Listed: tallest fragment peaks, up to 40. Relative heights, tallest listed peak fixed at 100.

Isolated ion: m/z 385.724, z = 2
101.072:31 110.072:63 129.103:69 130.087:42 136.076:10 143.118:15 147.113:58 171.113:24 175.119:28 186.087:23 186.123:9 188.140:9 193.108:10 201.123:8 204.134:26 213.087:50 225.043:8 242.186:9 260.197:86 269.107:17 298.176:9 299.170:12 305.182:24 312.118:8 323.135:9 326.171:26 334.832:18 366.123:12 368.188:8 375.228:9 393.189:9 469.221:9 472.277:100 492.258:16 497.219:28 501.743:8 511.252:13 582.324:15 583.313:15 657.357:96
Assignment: IGQPDIK
Confidence in the match: near certain, 99%
Lower-ranked matches: none in contention
Mods: none | Elemental formula: C34H59N9O11 | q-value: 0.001 | Source protein: Aminotransferase (aspB, Q18BK6) | Location: 37-43 | Measured neutral mass: 769.433 Da | Peptide ends: one end was not made by the enzyme
Ion assignments:
101.072 imm(Q)
129.103 y1-H2O
130.087 y1-NH3
143.118 a2
147.113 y1
171.113 b2
186.087 int(GQ)
213.087 int(PD)
242.186 y2-H2O
260.197 y2
299.170 b3
326.171 int(PDI)
375.228 y3
472.277 y4
511.252 b5
582.324 y5-H2O
583.313 y5-NH3
657.357 y6

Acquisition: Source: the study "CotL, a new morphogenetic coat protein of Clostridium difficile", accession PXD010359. Sampled organism(s): Clostridioides difficile 630. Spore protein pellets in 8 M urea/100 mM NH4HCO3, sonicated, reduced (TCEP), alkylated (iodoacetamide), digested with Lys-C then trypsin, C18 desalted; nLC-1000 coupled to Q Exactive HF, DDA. Experimental condition: strain: 630; material: spores; extract: total spore proteins, urea 8 M. The peptides result from digestion with trypsin. Instrument = Q Exactive HF; fragmentation = HCD.